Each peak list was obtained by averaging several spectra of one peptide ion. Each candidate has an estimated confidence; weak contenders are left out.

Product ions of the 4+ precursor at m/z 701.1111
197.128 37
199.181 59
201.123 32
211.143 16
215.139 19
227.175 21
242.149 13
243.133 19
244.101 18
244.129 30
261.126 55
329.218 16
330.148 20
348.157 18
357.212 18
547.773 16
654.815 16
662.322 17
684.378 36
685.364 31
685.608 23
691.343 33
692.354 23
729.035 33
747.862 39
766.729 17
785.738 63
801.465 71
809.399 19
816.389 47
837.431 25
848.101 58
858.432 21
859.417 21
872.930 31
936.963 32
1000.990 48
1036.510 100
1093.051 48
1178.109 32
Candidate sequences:
1. LM[Oxidation]SVGLIAQQLHWVDREPFTGTMR	99%
Mods: oxidation on M2; Formula: C124H197N35O35S2; Share of listed intensity explained: 66%; Bond coverage: 14 of 23; Residues the ladder does not order: L1-M2, V14-D15, R16-E17, P18-R24
Assignments: b2-CH4SO = 197.128; internal LI-CO = 199.181; internal LI = 227.175; internal QL = 242.149; internal SVG = 244.129; b2 = 261.126; b3-H2O = 330.148; b3 = 348.157; internal SVGL = 357.212; y9^2 = 547.773; y11^2 = 654.815; y17^3 = 691.343; y18^3 = 729.035; y12^2 = 747.862; y19^3 = 766.729; y20^3 = 785.738; y7 = 809.399; y13^2 = 816.389; y14^2 = 872.930; y15^2 = 936.963; y16^2 = 1000.990; y17^2 = 1036.510; y18^2 = 1093.051; y20^2 = 1178.109

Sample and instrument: In terms of species, the sample is from Escherichia coli. Tandem mass spectra were obtained by HCD.